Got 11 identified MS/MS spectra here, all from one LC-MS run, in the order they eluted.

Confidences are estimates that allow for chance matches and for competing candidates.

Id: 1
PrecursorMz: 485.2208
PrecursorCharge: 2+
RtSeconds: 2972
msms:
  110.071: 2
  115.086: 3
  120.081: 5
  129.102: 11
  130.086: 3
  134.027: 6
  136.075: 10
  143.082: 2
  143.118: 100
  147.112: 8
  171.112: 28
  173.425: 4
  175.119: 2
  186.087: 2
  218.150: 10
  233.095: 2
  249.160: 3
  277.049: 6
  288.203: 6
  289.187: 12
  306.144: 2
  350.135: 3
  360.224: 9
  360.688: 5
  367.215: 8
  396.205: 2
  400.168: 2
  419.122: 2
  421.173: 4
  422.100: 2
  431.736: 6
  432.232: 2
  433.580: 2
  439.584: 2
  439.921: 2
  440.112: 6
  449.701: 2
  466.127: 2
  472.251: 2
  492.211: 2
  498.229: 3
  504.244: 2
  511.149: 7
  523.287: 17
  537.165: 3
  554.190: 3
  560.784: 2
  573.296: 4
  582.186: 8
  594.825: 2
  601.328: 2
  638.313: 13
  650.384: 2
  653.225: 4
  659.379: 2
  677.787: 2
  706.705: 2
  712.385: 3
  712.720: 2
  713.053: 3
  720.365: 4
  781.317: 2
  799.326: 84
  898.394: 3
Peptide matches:
  AVC[+58.0055]DYAAAK (good)
Protein match: Sugar phosphate isomerase/epimerase (ABID13_002833, A0A3E2VS48); Location: 133-141; Observed mass: 968.427 Da
Matched peaks:
115.09 int(AA-CO)
129.10 y1-H2O
130.09 y1-NH3
136.08 imm Y
143.08 int(AA)
143.12 a2
147.11 y1
171.11 b2
218.15 y2
277.05 int(C[+58.0055]D)
289.19 y3
306.14 int(YAA)
350.14 int(DYA)
360.22 y4
400.17 y7++
421.17 int(DYAA)
440.11 int(C[+58.0055]DY)
449.70 y8++
511.15 int(C[+58.0055]DYA)
523.29 y5
638.31 y6
781.32 y7-H2O
799.33 y7
898.39 y8

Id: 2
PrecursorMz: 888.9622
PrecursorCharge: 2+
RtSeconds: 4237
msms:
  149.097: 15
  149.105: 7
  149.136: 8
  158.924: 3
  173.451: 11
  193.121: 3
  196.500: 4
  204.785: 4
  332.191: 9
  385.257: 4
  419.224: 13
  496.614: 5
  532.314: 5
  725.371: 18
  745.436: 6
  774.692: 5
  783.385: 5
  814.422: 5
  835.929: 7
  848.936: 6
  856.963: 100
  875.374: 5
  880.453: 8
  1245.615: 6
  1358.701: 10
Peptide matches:
  VLDSAVRDM[Oxidation]EIISGQK (good)
Formula: C74H129N21O27S; Theoretical neutral mass: 1775.9087 Da; Protein match: Large ribosomal subunit protein uL5 (rplE, C0CVH4); Location: 49-64; Observed mass: 1775.910 Da
Matched peaks:
332.19 y3
419.22 y4
532.31 y5
725.37 y13++
856.96 precursor-CH4SO++
880.45 precursor-NH3++
1245.62 b11
1358.70 b12

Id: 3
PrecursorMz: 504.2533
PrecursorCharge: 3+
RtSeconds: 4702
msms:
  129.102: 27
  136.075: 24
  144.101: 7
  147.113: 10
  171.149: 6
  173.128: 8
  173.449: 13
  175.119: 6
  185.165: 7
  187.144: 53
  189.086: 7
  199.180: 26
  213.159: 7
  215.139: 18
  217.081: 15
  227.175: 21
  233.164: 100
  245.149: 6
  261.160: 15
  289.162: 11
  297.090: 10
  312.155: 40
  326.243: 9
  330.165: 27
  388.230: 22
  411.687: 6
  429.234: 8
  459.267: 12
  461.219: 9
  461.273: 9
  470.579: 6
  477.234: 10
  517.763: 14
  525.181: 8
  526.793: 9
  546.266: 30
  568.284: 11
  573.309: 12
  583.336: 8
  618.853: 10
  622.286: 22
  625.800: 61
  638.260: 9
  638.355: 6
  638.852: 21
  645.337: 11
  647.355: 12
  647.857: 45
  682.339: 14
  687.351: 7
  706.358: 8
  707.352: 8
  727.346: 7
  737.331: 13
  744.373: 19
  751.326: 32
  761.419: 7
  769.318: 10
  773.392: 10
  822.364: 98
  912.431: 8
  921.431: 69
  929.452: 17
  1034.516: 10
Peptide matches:
  FIDTIVAEC[+58.0055]GKEK (good)
Observed mass: 1509.738 Da
Matched peaks:
129.10 y1-H2O
147.11 y1
185.17 int(IV-CO)
187.14 int(TI-CO)
189.09 int(DT-CO)
213.16 int(IV)
215.14 int(TI)
217.08 int(DT)
233.16 a2
261.16 b2
312.16 int(IDT-H2O)
330.17 int(IDT)
411.69 y7++
429.23 int(DTIV)
461.22 y8++
461.27 y4
477.23 b4
517.76 y9++
568.28 y10++
622.29 y5
625.80 y11++
682.34 y12++
751.33 y6
822.36 y7
921.43 y8
1034.52 y9
Apparently also in the isolation window: IIVVGVGGAGNNAVNR/3 at m/z 503.95, with y1 175.12, b2 227.18, y2 289.16, b3 326.24, y3 388.23, y4 459.27, y5 573.31, y6 687.35, y7 744.37, y10 929.45

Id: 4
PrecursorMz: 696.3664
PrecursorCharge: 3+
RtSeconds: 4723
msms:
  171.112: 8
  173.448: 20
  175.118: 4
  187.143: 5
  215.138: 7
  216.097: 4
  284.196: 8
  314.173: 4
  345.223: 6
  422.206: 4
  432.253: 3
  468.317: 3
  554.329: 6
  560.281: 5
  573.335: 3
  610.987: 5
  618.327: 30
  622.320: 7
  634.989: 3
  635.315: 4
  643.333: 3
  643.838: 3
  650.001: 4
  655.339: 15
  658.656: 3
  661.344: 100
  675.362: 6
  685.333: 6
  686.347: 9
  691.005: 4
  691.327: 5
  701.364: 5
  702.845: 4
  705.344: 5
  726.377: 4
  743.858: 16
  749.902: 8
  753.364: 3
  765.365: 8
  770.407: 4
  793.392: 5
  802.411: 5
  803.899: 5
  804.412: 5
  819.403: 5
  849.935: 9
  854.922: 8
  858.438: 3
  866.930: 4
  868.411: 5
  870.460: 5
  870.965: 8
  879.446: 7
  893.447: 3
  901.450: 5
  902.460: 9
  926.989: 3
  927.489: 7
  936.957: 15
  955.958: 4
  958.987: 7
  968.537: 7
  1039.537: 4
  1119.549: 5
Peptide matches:
  AVIAELKDQPGSLM[Oxidation]PVM[Oxidation]QK (good)
Formula: C90H155N23O29S2; Theoretical neutral mass: 2086.0802 Da; Protein match: Respiratory-chain NADH dehydrogenase 24 Kd subunit (CLOSTASPAR_04866, C0D6G9); Location: 22-40; Observed mass: 2086.077 Da
Matched peaks:
171.11 b2
284.20 b3
314.17 int(IAE)
422.21 y3
554.33 y5-CH4SO
560.28 y10++
618.33 y5
701.36 y6-CH4SO
726.38 b14-H2O++
765.37 y6
770.41 y14-CH4SO++
802.41 y14++
866.93 y15++
893.45 y16-H2O++
902.46 y16++
926.99 y17-CH4SO++
927.49 y17-CH4SO++ iso1
958.99 y17++
968.54 b9
1119.55 y10

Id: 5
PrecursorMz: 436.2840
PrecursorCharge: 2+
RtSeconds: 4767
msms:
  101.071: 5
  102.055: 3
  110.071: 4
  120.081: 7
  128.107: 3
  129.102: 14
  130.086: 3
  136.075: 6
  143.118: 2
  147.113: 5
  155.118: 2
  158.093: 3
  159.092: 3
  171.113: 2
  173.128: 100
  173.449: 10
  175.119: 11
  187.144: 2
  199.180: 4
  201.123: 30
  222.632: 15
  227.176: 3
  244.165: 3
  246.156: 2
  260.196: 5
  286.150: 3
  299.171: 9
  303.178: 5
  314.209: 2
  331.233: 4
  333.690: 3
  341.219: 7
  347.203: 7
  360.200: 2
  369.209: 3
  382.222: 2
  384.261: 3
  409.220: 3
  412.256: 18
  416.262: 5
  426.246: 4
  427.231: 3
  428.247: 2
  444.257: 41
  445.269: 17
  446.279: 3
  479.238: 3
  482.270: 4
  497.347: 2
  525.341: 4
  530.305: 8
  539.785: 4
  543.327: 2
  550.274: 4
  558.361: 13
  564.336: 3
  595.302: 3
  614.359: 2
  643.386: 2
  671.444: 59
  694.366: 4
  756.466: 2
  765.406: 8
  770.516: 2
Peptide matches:
  TVLINALK (firm)
Formula: C40H74N10O11; Theoretical neutral mass: 870.5539 Da; Protein match: Valine--tRNA ligase (valS, C0D147); Location: 674-681; Observed mass: 870.553 Da
Matched peaks:
129.10 y1-H2O
130.09 y1-NH3
147.11 y1
173.13 a2
199.18 int(LI-CO)
201.12 b2
227.18 int(LI)
260.20 y2
299.17 int(INA)
314.21 b3
331.23 y3
341.22 int(LIN)
412.26 int(LINA)
428.25 y4-NH3
558.36 y5
671.44 y6
770.52 y7
Apparently also in the isolation window: GTIHWVAVPTAR/3 at m/z 436.58, with y1 175.12, y2 246.16, y3 347.20, b4 409.22, y4 444.26, y5 543.33, b5 595.30, y6 614.36, b6 694.37, b7 765.41

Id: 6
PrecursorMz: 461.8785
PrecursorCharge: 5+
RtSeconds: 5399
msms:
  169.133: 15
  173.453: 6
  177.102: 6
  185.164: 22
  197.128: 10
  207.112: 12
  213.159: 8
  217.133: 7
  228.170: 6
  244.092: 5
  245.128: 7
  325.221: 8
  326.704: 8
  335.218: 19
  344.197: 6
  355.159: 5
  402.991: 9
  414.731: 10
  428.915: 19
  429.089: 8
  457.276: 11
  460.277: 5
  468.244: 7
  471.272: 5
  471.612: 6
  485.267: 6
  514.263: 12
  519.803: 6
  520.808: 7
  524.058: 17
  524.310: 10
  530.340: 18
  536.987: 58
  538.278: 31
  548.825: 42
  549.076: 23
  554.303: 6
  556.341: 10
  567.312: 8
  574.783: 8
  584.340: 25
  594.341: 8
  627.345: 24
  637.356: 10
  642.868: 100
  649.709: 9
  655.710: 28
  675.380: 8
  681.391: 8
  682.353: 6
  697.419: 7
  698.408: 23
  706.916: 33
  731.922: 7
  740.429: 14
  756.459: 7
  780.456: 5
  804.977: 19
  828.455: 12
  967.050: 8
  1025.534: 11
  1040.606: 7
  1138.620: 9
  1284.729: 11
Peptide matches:
  IVKENLPVKPFVLPRDEAIK (firm)
Formula: C108H181N27O28; Theoretical neutral mass: 2304.3569 Da; Observed mass: 2304.356 Da
Matched peaks:
169.13 int(PV-CO)
185.16 a2
197.13 int(PV)
213.16 b2
217.13 int(PF-CO)
228.17 int(VK)
244.09 int(EN)
245.13 int(PF)
325.22 int(PVK)
344.20 int(PFV)
414.73 y7++
428.92 y11+++
460.28 y4
471.27 y8++
471.61 y12+++
520.81 y9++
536.99 y14+++
556.34 a5
567.31 b5-NH3
584.34 b5
594.34 y10++
642.87 y11++
655.71 y17+++
682.35 int(PRDEAI)
697.42 b6
698.41 y18+++
706.92 y12++
804.98 y14++
828.46 y7
1040.61 y9
1284.73 y11

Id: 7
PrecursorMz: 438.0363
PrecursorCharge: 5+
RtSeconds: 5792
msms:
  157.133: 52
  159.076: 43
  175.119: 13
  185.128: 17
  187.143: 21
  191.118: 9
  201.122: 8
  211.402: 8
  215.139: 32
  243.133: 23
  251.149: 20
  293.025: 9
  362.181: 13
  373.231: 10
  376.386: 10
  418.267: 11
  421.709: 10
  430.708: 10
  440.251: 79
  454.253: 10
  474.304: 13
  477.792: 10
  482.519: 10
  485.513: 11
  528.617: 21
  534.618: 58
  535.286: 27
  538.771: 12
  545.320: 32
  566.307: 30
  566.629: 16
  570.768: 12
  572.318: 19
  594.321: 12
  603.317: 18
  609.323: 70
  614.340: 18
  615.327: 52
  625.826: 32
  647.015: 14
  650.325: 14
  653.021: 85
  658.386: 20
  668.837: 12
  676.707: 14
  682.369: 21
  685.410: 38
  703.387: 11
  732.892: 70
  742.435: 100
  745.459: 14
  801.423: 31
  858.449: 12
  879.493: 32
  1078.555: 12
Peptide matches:
  ASALEIHTLC[+58.0055]PLHGPVWRK (good)
Protein match: FprA family A-type flavoprotein (WMQ36_29710, A0ABV1DFK8); Location: 216-234; Observed mass: 2185.145 Da
Matched peaks:
157.13 int(AL-CO)
159.08 b2
185.13 int(AL)
187.14 int(TL-CO)
215.14 int(TL)
243.13 int(LE)
251.15 int(IH)
440.25 y7++
534.62 y13+++
545.32 y9++
566.63 b16+++
615.33 y15+++
625.83 y10++
653.02 y16+++
682.37 y11++
685.41 y5
732.89 y12++
742.44 y6
801.42 y13++
879.49 y7

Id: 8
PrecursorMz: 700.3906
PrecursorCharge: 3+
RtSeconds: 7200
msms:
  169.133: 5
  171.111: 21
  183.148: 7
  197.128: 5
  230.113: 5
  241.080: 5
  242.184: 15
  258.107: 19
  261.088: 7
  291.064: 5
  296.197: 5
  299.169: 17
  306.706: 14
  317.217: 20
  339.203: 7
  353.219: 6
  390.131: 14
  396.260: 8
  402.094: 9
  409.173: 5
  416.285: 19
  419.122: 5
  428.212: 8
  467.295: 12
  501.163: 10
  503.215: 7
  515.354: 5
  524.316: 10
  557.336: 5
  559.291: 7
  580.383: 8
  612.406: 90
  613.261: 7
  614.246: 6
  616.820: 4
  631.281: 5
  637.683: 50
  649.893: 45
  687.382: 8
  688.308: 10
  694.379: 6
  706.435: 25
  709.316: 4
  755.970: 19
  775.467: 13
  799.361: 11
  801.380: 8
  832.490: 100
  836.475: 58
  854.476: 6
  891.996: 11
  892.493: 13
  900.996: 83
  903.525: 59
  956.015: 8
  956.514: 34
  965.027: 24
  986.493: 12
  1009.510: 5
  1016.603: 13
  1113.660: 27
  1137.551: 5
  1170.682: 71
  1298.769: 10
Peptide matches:
  GLQEC[+58.0055]VLKGPLAGYPVVGLK (good)
Protein match: Elongation factor G (WMQ36_20370, A0ABV1DAC9); Location: 544-563; Observed mass: 2098.150 Da
Matched peaks:
169.13 int(PV-CO)
171.11 b2
197.13 int(PV)
230.11 int(QE-CO)
242.18 y2-H2O
258.11 int(QE)
261.09 int(C[+58.0055]V)
291.06 int(EC[+58.0055])
296.20 int(PVV)
299.17 b3
306.71 y6++
317.22 y3
339.20 int(GPLA)
353.22 int(PVVG)
390.13 int(EC[+58.0055]V)
396.26 int(LKGP)
416.29 y4
419.12 int(QEC[+58.0055])
428.21 b4
503.22 int(EC[+58.0055]VL)
515.35 y5
557.34 y11++
612.41 y6
649.89 y13++
694.38 precursor-H2O+++
706.44 y14++
755.97 y15++
775.47 y7
801.38 b7
832.49 y8
836.48 y16++
892.00 y17-H2O++
892.49 y17-H2O++ iso1
901.00 y17++
903.53 y9
956.02 y18-H2O++
956.51 y18-NH3++
965.03 y18++
986.49 b9
1016.60 y10
1113.66 y11
1170.68 y12
1298.77 y13

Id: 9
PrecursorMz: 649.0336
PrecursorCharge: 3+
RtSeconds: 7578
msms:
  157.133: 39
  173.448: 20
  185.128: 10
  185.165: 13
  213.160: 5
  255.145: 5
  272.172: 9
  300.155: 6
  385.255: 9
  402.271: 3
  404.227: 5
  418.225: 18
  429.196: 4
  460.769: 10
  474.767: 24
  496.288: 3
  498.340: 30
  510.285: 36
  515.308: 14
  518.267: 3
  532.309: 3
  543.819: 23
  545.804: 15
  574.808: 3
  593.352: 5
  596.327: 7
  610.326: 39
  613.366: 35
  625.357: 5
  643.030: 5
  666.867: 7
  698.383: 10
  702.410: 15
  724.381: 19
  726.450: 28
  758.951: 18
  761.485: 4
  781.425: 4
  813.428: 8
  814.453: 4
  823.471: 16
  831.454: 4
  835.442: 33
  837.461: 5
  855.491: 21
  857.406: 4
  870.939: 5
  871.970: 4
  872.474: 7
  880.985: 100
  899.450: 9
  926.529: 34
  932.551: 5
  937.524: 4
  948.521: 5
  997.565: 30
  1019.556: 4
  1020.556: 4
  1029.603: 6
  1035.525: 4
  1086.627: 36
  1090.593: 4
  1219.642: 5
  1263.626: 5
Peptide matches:
  AIDEIRHLAAEIDLLPR (firm)
Formula: C86H145N25O26; Theoretical neutral mass: 1944.0793 Da; Protein match: Polyribonucleotide nucleotidyltransferase (pnp, A0ABV1DCD6); Location: 317-333; Observed mass: 1944.079 Da
Matched peaks:
157.13 a2
185.13 b2
255.15 y2-NH3
272.17 y2
300.16 b3
385.26 y3
418.23 b7++
429.20 b4
474.77 b8++
498.34 y4
510.29 b9++
545.80 b10++
610.33 b11++
613.37 y5
625.36 y16+++
643.03 precursor-H2O+++
666.87 b12++
698.38 b6
702.41 y12++
724.38 b13++
726.45 y6
758.95 y13++
823.47 y14++
835.44 b7
837.46 b15++
855.49 y7
872.47 y15-NH3++
880.99 y15++
926.53 y8
937.52 y16++
948.52 b8
997.57 y9
1019.56 b9
1020.56 b9 iso1
1090.59 b10
1219.64 b11
Apparently also in the isolation window: IVGPGNIFVALAK/2 at m/z 649.89, with b2 213.16, y4 402.27, y9 932.55, y10 1029.60, y11 1086.63

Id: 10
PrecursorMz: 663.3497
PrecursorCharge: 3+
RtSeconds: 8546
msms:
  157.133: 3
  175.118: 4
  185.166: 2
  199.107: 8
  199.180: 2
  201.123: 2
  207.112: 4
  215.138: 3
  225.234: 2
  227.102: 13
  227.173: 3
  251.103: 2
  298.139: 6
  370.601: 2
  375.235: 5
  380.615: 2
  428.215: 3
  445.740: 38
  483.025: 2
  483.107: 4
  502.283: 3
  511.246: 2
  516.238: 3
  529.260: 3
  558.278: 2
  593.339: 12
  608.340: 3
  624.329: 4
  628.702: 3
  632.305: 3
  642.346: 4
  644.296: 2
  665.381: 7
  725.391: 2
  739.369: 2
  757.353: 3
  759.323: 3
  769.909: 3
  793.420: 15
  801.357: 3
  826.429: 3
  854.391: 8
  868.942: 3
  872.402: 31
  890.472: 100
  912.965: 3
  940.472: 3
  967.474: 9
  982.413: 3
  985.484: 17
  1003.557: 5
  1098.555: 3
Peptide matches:
  LAGGETLDDILPEAFATVR (firm)
Formula: C88H142N22O30; Theoretical neutral mass: 1987.0262 Da; Protein match: Protein translocase subunit SecA (secA, A0ABV1DBN3); Location: 52-70; Observed mass: 1987.027 Da
Matched peaks:
157.13 a2
175.12 y1
199.11 int(PE-CO)
199.18 int(IL-CO)
201.12 int(TV)
215.14 int(TL)
227.10 int(PE)
227.17 int(IL)
298.14 int(PEA)
375.24 y3
428.22 b5
445.74 y8++
502.28 y9++
511.25 b6-H2O
529.26 b6
593.34 y5
624.33 b7-H2O
642.35 b7
739.37 b8-H2O
793.42 y7
854.39 b9-H2O
872.40 b9
890.47 y8
967.47 b10-H2O
985.48 b10
1003.56 y9

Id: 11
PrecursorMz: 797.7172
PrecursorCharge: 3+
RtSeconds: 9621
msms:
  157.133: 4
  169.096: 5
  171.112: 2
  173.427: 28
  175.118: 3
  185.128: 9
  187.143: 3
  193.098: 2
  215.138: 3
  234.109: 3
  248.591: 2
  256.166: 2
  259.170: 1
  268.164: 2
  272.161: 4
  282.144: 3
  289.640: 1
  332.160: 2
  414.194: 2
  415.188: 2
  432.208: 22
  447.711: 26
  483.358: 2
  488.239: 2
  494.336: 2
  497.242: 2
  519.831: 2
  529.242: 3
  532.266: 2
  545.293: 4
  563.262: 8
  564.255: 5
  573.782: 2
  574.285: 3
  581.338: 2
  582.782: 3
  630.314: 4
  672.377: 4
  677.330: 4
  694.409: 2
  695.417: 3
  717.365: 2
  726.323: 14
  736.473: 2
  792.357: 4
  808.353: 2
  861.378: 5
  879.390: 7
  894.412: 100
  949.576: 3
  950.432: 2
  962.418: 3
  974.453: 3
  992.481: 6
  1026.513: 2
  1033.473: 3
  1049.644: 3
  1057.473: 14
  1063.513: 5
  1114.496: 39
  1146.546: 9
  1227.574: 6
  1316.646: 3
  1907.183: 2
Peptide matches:
  LAAC[+58.0055]FLDSLATLGYPAYGC[+58.0055]GIR (good)
Observed mass: 2390.130 Da
Matched peaks:
157.13 a2
169.10 int(PA)
171.11 int(LG)
175.12 y1
185.13 b2
187.14 int(TL-CO)
215.14 int(TL)
256.17 b3
272.16 int(SLA)
332.16 int(YPA)
447.71 y8++
529.24 y9++
563.26 y5
564.26 b5
677.33 b6
726.32 y6
792.36 b7
861.38 b8-H2O
879.39 b8
894.41 y8
974.45 b9-H2O
992.48 b9
1057.47 y9
1063.51 b10
1114.50 y10
1146.55 b11-H2O
1227.57 y11
1316.65 b13-H2O

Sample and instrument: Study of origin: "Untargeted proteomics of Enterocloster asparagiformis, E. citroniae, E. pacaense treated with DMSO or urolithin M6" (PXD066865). The sample: material: cell lysate; treatment: vehicle (DMSO); time: 4 h. Proteolytic enzyme: trypsin. Measured on Orbitrap Fusion.